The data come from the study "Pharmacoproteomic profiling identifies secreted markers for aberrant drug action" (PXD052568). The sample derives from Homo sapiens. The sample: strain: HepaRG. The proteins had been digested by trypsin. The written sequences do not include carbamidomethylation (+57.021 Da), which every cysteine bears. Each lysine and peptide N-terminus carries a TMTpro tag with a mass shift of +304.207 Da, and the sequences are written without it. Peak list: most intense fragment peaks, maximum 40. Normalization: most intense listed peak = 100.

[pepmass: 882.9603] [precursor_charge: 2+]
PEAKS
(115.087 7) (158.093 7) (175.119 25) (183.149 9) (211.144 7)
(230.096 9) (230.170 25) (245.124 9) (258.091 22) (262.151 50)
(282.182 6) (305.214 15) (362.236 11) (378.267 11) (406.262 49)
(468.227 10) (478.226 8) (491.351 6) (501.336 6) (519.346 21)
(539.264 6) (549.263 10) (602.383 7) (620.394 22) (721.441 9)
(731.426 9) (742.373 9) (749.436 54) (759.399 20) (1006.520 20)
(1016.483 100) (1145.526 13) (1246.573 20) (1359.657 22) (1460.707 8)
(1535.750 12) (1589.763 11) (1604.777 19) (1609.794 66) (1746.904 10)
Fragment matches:
175.119  y1
262.151  y2
478.226  y4
549.263  y5
759.399  y7
1016.483  y9
1145.526  y10
1246.573  y11
1359.657  y12
406.262  b1
519.346  b2
620.394  b3
749.436  b4
1006.520  b6
158.093  y1-NH3
245.124  y2-NH3
742.373  y7-NH3
501.336  b2-H2O
602.383  b3-H2O
731.426  b4-H2O
378.267  a1
491.351  a2
721.441  a4
183.149  int. PL-CO
211.144  int. PL
230.096  int. PC-CO
258.091  int. PC
282.182  int. PLA
468.227  int. PCPL
539.264  int. PCPLA
305.214  tag ion
Putative peptide: TLTEPCPLASESR (0.99)
Calculated monoisotopic mass: 1763.9048 Da; Matched intensity: 78%; Cleavages seen: 9 of 12; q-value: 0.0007; Observed mass: 1763.906 Da; Order not shown by the fragments: P5-C6, P7-L8, S10-E11